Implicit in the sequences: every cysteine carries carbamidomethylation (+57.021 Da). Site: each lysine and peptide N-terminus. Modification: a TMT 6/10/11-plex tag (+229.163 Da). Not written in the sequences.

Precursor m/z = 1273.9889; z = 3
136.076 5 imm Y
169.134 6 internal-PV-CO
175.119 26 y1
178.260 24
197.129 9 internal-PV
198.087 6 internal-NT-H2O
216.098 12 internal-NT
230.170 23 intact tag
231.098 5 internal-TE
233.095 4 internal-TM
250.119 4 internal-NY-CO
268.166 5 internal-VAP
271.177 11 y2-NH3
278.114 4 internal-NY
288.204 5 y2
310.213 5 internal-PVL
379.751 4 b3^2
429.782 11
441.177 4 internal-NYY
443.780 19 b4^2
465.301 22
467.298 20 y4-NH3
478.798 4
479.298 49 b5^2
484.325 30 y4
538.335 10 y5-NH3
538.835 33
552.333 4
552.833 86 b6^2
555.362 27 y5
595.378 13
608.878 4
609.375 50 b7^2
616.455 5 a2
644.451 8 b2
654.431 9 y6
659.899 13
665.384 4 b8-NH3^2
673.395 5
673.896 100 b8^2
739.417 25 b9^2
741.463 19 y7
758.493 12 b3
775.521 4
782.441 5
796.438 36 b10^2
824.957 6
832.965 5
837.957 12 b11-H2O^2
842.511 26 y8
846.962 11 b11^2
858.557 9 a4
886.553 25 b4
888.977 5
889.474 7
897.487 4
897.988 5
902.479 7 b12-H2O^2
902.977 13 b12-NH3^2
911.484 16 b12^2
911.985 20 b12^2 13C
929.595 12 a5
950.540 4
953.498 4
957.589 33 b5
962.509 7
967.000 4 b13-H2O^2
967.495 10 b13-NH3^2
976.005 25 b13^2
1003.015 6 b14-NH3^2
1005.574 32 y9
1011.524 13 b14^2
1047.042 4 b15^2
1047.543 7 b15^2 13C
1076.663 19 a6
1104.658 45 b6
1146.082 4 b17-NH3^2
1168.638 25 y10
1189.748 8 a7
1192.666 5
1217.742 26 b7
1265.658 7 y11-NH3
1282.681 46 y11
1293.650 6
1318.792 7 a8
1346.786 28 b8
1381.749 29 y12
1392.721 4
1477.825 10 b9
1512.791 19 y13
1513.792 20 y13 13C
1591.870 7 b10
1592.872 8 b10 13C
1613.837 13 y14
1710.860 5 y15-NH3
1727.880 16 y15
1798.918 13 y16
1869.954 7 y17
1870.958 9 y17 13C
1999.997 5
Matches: {"GKNQAFIEMNTEEAANTMVNYYTSVAPVLR": "99%"}
Formula: C162[13C]8H269N41[15N]2O52S2; Theoretical neutral mass: 3818.9377 Da; Error: +1.9 ppm; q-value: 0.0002; Residues the ladder does not order: G1-K2, P27-V28

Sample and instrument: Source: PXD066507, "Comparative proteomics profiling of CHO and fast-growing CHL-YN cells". The sample was sourced from Cricetulus griseus. Recorded for this sample: tmt channels: CHO-K1-IgG cells, CHL-YN-IgG cells, lung tissue (triplicates); fraction: 12. The peptides come from proteins digested with trypsin. MS/MS on Orbitrap Fusion Lumos, fragmentation by HCD.